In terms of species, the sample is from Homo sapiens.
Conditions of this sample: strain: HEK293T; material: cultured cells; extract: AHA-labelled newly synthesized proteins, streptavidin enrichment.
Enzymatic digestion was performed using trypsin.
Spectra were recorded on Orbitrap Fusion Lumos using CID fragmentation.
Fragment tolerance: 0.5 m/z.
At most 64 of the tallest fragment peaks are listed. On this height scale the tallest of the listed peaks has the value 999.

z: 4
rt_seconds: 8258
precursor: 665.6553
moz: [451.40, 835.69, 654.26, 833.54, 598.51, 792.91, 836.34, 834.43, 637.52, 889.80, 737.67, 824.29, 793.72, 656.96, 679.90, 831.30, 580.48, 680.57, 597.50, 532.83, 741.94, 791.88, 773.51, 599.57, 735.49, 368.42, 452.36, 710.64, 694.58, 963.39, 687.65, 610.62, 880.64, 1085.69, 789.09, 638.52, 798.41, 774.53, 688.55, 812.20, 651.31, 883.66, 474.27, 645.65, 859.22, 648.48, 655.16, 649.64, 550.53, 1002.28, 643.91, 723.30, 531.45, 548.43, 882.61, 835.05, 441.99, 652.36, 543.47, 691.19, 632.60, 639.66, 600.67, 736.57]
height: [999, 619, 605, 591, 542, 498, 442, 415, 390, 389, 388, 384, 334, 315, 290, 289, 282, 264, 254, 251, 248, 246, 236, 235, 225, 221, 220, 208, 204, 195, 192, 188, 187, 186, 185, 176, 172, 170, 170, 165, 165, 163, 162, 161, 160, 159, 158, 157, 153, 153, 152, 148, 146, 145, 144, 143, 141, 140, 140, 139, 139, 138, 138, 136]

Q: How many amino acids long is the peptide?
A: The peptide is 15 residues long.

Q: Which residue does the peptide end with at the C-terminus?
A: K (lysine).

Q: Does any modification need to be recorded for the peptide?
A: Yes. Present: a TMTpro tag on the N-terminus, a TMTpro tag on K2 and a TMTpro tag on K15.

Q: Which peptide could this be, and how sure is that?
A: (tmtpro)-LK(tmtpro)VDELISSAIFHFK(tmtpro)
Certainty: 0.98

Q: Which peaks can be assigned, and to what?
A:
| m/z | ion |
|---|---|
| 441.99 | y4 2+ |
| 451.40 | y1 |
| 452.36 | y1 isotope |
| 532.83 | b4 2+ or y11 3+ |
| 580.48 | y2-H2O |
| 597.50 | b5 2+ |
| 598.51 | y2 |
| 599.57 | y2 isotope |
| 654.26 | b6 2+ |
| 710.64 | b7 2+ |
| 735.49 | y3 |
| 736.57 | y3 isotope |
| 824.29 | b10-H2O 2+ |
| 882.61 | y4 |
| 889.80 | b11 2+ |
| 963.39 | b12 2+ |

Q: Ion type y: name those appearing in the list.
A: y1, y2, y3 and y4.

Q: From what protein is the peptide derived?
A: Interferon-induced protein with tetratricopeptide repeats 5 (IFIT5, Q13325), residues 314 to 328.

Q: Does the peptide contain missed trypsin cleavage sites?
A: 1; cleavage was missed after K2.

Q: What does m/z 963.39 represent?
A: The peak at m/z 963.39 is b12 2+: the first 12 residues (LKVDELISSAIF), charge 2+.